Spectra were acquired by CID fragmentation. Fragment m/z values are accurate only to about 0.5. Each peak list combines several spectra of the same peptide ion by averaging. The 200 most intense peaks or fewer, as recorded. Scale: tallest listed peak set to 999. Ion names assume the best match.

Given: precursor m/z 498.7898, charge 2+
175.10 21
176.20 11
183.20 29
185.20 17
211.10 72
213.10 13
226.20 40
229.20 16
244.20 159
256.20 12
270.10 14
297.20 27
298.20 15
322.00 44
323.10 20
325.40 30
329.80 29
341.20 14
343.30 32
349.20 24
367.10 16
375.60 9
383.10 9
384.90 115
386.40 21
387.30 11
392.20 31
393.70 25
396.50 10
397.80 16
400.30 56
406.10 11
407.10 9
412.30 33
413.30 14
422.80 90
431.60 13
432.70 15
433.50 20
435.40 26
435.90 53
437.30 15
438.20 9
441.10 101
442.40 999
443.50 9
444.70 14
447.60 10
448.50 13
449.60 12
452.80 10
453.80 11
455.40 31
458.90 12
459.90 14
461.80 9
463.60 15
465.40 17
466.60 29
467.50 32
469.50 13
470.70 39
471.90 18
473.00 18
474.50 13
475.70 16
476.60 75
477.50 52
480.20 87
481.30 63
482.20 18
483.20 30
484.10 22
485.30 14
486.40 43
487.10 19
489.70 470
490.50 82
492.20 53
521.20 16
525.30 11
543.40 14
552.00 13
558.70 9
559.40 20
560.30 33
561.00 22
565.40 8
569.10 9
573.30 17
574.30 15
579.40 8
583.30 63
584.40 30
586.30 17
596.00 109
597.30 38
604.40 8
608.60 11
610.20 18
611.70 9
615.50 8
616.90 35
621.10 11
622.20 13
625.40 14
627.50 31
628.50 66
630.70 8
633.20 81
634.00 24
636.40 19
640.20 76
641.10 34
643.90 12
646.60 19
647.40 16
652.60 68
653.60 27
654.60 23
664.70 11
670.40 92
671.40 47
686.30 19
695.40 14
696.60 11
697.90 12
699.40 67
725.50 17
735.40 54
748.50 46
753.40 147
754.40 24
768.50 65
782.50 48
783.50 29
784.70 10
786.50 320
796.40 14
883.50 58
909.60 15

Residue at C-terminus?
Lysine, symbol K.

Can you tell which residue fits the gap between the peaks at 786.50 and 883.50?
A gap of 97.00 fits proline (P), residue mass 97.05.

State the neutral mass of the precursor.
995.565 Da, found by subtracting 1.00728 from the m/z and multiplying the difference by 2.

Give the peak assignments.
y2 +PK = 244.20, y3 +V = 343.30, y4 +G = 400.30, y7 +AEV = 699.40, y8 +S = 786.50, y9 +P = 883.50, y9(2+) = 442.40, b2 +LP = 211.10, b6 = 597.30, b8 +GV = 753.40, y2-H2O = 226.20, y8-H2O = 768.50, y8-H2O(2+) = 384.90, b5-H2O = 480.20, b8-H2O = 735.40, a2 = 183.20, precursor-H2O(2+) = 489.70, b8 13C = 754.40

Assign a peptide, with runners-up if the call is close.
LPSAEVGVPK
P(correct): 99%
Not ruled out: n/a

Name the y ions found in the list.
y2, y3, y4, y7, y8 and y9.

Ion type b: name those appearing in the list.
b2, b6 and b8.